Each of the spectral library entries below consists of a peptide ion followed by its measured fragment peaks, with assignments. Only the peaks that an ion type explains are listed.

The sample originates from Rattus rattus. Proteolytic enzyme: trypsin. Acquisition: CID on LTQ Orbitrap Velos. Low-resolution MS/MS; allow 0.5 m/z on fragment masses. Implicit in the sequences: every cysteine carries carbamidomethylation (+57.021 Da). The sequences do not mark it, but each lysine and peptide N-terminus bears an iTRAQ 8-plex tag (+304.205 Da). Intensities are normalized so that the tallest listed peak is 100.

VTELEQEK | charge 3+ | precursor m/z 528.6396
354.92; 16 [y3^2]
374.44; 15 [b4^2]
404.43; 37 [b1]
405.47; 5 [b1 iso1]
419.37; 2 [y4^2]
438.98; 36 [b5^2]
451.45; 100 [y1]
452.40; 12 [y1 iso1]
475.86; 6 [y5^2]
487.41; 5 [b2-18]
505.35; 4 [b2]
562.45; 7 [y2-18]
567.49; 56 [b7^2]
580.45; 54 [y2]
581.44; 10 [y2 iso1]
634.45; 45 [b3]
635.44; 9 [b3 iso1]
690.51; 4 [y3-18]
691.51; 10 [y3-17]
692.55; 3 [y3-17 iso1]
708.53; 29 [y3]
709.53; 7 [y3 iso1]
747.57; 40 [b4]
748.56; 10 [b4 iso1]
837.57; 5 [y4]
876.62; 30 [b5]
877.58; 10 [b5 iso1]
1004.65; 6 [b6]
1005.68; 2 [b6 iso1]
ID confidence: 99%